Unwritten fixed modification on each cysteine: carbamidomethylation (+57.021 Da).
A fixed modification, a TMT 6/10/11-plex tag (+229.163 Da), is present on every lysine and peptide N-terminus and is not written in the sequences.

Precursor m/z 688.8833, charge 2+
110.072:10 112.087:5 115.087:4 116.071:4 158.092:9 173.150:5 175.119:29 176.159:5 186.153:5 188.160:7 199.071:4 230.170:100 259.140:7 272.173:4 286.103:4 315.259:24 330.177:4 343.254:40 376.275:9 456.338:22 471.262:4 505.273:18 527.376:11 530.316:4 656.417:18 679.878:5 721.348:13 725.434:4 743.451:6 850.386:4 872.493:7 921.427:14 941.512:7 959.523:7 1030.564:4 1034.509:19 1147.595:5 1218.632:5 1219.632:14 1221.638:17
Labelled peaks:
175.119 y(1)
505.273 y(5)
721.348 y(7)
850.386 y(8)
921.427 y(9)
1034.509 y(10)
343.254 b(1)
456.338 b(2)
527.376 b(3)
656.417 b(4)
743.451 b(5)
872.493 b(6)
959.523 b(7)
1030.564 b(8)
158.092 y(1)-NH3
259.140 y(2)-NH3
330.177 y(3)-NH3
725.434 b(5)-H2O
941.512 b(7)-H2O
315.259 a(1)
679.878 precursor-H2O++
112.087 R-NH3 immonium
230.170 intact tag
Peptide call: LLAESESAATR
Conf.: 0.99
Error: +0.8 ppm; Cleavages seen: 9 of 10; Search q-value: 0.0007; Organism: Mus musculus

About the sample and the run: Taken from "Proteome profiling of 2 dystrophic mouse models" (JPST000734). The sample originates from Mus musculus. Experimental condition: strain: C57BL/6 background; material: tibialis anterior muscle; health: mixed: healthy and Duchenne muscular dystrophy models; multiplexed genotypes: wild type, mdx, mdx52 (3 mice each); fraction: IEF fraction 50. The sample was digested using trypsin. Instrument: Q Exactive (fragmentation by HCD).